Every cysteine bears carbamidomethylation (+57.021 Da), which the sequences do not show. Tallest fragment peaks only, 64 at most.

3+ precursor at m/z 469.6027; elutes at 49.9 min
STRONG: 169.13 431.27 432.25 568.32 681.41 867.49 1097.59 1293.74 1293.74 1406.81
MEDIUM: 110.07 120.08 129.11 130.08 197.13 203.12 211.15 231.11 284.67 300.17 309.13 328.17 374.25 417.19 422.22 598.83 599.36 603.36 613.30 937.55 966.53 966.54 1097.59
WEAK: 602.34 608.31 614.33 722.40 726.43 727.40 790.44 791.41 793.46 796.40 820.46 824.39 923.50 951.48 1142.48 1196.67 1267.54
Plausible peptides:
1. LPVMVWIHGGGLK - near certain, 99%
PTMs: none
Molecular formula: C67H107N17O14S
Theoretical neutral mass: 1405.7904 Da
Backbone bonds with an ion: 8 of 12
Precursor neutral mass: 1405.786 Da
Assigned peaks: imm H (110.07), y1-NH3 (130.08), internal HGGG (309.13), internal PVM (328.17), y4 (374.25), y6 (568.32), y11++ (598.83), y7 (681.41), y8 (867.49), y9 (966.54), y10 (1097.59), y11 (1196.67), y12 (1293.74), precursor (1406.81)

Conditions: Digested with trypsin.